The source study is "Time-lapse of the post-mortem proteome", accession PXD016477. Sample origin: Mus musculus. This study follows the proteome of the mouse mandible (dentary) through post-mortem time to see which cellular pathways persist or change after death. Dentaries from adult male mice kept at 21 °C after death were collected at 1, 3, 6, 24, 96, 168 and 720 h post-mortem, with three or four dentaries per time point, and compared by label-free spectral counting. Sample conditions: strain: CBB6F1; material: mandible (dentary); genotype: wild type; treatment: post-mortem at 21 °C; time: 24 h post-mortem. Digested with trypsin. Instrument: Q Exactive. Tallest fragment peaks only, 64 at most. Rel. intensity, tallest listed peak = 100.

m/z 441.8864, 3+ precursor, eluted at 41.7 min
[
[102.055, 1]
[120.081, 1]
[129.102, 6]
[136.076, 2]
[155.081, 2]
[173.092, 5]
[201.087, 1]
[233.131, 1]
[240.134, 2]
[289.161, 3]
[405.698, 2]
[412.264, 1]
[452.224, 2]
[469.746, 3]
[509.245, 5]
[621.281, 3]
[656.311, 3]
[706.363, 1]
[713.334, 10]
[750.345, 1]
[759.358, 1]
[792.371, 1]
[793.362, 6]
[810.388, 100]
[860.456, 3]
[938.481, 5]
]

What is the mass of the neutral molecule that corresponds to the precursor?
Mass (neutral) 1322.637 Da, computed as (m/z − 1.00728) × 3.

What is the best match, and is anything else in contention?
AEGQKPGFGYGGR
Reliability: high

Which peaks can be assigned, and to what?
ion	m/z
immonium E	102.055
immonium F	120.081
immonium Y	136.076
int. PG	155.081
a2	173.092
b2	201.087
y3	289.161
y8²⁺	405.698
y4	452.224
y9²⁺	469.746
y5	509.245
y6	656.311
y7	713.334
y8-NH3	793.362
y8	810.388
y9	938.481

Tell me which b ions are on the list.
b2.